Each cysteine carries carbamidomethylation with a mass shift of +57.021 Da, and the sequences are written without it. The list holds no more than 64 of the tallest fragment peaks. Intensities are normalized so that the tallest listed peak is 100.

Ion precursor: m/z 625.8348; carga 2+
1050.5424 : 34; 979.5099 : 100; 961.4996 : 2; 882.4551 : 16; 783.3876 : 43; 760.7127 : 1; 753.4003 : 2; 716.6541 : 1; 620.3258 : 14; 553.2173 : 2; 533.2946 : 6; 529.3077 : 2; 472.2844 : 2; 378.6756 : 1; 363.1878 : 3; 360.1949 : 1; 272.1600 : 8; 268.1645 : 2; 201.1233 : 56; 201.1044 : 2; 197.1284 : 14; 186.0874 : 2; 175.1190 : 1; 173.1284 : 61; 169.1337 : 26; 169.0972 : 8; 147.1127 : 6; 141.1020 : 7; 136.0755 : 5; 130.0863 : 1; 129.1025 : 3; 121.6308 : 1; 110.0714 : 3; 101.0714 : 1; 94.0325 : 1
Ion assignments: y(1)-H2O+ = 129.10, y(1)-NH3+ = 130.09, immonium Y = 136.08, internal AP-CO = 141.10, y(1)+ = 147.11, internal AP = 169.10, internal PV-CO = 169.13, a(2)+ = 173.13, internal PV = 197.13, b(2)+ = 201.12, internal APV = 268.16, b(3)+ = 272.16, y(3)+ = 363.19, y(5)+ = 533.29, y(6)+ = 620.33, y(7)+ = 783.39, y(8)+ = 882.46, y(9)-H2O+ = 961.50, y(9)+ = 979.51, y(10)+ = 1050.54
Peptide call: SIAPVYSGLSEK
How sure: 99%
PTMs: none
Intensity explained: 95%
Protein match: Thioredoxin-like protein 1 (NEMVEDRAFT_v1g165919, A7S3A4)
Location: 44-55

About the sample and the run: The biological material was derived from Nematostella vectensis. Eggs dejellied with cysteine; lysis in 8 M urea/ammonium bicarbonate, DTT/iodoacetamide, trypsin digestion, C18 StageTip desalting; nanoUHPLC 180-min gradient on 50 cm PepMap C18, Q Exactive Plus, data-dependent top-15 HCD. Cleavage enzyme: trypsin. Peaks come from MaxQuant's processed lists, in which most multiply charged fragments are given as 1+.